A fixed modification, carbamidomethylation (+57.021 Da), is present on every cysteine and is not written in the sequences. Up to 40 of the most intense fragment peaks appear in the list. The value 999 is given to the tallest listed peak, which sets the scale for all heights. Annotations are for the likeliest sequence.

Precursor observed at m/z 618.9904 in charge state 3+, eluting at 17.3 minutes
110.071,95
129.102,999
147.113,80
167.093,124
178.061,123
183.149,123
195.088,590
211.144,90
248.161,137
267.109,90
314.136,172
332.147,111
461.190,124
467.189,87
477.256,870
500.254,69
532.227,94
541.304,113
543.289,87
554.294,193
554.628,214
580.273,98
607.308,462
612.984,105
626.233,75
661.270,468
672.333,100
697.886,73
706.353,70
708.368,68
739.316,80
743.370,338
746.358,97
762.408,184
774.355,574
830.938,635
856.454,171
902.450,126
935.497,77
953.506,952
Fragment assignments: {"y1-H2O": 129.102, "y9": 953.506, "y9(2+)": 477.256, "y15(2+)": 830.938, "b2": 195.088, "b7": 774.355, "b6": 661.270, "y7": 743.370, "y15(3+) M+1": 554.628, "y15(3+)": 554.294, "y14(2+)": 762.408, "b3-H2O": 314.136, "y8": 856.454, "y2": 248.161, "b8": 902.450, "b4": 461.190, "a2": 167.093, "internal-PL-CO": 183.149, "y10(2+)": 541.304, "b3": 332.147, "precursor-H2O(3+)": 612.984, "y6": 672.333, "a7": 746.358, "immonium H": 110.071, "b5": 532.227, "internal-PL": 211.144, "internal-HE": 267.109, "y5": 543.289, "internal-HEAE": 467.189, "y1": 147.113, "y9-H2O": 935.497, "y13(2+)": 697.886, "b9(2+)": 500.254}
Suggested sequence: GHHEAEIKPLAQ[+0.9840]SHATK
Est. probability: 99%
Formula: C80H127N25O26
Calculated mass: 1853.9384 Da
Mass error: +5.9 ppm
Intensity explained: 90%
Protein match: Myoglobin (MB, P02144)
Measured neutral mass: 1853.949 Da

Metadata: The sample originates from Homo sapiens. Experimental condition: clinical group: histologically normal; time: adult; material: heart; extract: basic reversed-phase peptide fractionation; method: basic reversed-phase fractionation, LTQ Orbitrap Velos; fraction: 09. Proteolysis was carried out with trypsin. Which fragmentation method? HCD.